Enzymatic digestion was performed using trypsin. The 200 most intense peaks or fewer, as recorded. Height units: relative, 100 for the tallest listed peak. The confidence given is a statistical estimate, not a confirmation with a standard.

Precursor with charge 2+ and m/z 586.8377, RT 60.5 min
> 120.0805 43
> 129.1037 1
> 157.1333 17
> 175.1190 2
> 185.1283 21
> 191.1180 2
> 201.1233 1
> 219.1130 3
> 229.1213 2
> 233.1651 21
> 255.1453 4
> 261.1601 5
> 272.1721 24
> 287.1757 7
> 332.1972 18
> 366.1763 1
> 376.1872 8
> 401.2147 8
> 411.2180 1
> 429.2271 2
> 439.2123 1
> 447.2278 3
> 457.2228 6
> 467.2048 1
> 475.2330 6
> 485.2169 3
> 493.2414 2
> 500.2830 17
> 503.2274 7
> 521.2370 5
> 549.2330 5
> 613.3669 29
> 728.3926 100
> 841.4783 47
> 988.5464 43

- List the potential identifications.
  LAFIDLVEPR
Est. probability: 99%
Could also be: -

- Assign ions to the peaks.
  120.08 immonium F, 157.13 a2, 175.12 y1, 185.13 b2, 191.12 internal AF-CO, 219.11 internal AF, 233.17 internal FI-CO, 255.15 y2-NH3, 261.16 internal FI, 272.17 y2, 332.20 b3, 376.19 internal FID, 401.21 y3, 500.28 y4, 613.37 y5, 728.39 y6, 841.48 y7, 988.55 y8

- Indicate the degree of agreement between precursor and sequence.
  The calculated m/z equals 586.8373; accordingly, the error equals +0.6 ppm.